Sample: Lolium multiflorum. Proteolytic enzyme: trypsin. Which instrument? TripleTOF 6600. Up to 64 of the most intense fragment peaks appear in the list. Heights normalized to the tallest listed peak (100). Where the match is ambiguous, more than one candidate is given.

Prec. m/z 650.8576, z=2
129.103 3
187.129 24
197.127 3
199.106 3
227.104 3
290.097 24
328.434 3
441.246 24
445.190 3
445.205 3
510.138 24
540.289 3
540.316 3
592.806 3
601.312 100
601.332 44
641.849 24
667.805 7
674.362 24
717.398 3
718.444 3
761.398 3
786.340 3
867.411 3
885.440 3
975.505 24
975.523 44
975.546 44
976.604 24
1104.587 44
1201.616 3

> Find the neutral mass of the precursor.
1299.701 Da, obtained as 2 × (m/z − 1.00728).

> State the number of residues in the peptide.
Residue count: 12.

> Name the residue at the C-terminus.
Lysine, K.

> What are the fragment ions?
674.362 [y(6)], 761.398 [y(7) +S], 975.546 [y(9) +TL], 1104.587 [y(10) +E], 1201.616 [y(11) +P], 601.312 [y(11)++], 197.127 [b(2) +VP], 540.316 [b(5) +ETL], 885.440 [b(8) +SEE], 129.103 [y(1)-H2O], 592.806 [y(11)-NH3++], 867.411 [b(8)-H2O], 641.849 [prec-H2O++], 199.106 [int. PE-CO], 227.104 [int. PE], 445.190 [int. SEEV]

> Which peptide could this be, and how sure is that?
VPETLSEEVLGK (98%)

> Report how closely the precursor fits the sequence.
The calculated m/z is 650.8534, so the error is +6.5 ppm.

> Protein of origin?
NAD(P)H dehydrogenase (quinone) (QYE76_043129, A0AAD8TGY0), residues 40 to 51.

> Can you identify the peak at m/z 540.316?
Identity of m/z 540.316: b(5) - the first 5 residues (VPETL), charge 1+.

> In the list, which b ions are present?
b2, b5 and b8.